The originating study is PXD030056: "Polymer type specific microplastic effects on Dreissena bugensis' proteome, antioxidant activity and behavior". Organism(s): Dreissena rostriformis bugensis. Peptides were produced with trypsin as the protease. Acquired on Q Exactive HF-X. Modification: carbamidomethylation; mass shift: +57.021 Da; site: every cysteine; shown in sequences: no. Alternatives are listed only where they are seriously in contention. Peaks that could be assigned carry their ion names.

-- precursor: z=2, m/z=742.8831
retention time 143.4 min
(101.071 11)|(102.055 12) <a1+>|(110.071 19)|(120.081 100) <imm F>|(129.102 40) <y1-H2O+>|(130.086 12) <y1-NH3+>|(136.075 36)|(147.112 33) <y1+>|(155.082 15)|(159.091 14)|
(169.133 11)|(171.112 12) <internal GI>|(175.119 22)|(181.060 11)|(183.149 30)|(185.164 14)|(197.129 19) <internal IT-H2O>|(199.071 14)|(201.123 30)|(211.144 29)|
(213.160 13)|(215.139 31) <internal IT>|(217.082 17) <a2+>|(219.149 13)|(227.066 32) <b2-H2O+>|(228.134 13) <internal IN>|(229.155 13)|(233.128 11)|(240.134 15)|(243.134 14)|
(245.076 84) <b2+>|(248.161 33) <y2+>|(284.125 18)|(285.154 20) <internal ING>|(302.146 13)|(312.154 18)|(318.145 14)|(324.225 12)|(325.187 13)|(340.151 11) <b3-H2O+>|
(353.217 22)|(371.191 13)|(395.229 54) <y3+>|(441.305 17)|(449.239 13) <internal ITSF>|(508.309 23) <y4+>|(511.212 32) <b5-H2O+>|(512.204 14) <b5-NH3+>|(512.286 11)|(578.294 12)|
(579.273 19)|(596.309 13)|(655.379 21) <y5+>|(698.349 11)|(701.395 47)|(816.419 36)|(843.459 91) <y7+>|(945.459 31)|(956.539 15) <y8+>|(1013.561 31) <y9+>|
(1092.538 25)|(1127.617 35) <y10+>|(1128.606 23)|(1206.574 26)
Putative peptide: EDINGITSFLFTK, probability 99%
Modifications: none
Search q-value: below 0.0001
Residues the ladder does not order: E1-D2, T7-S8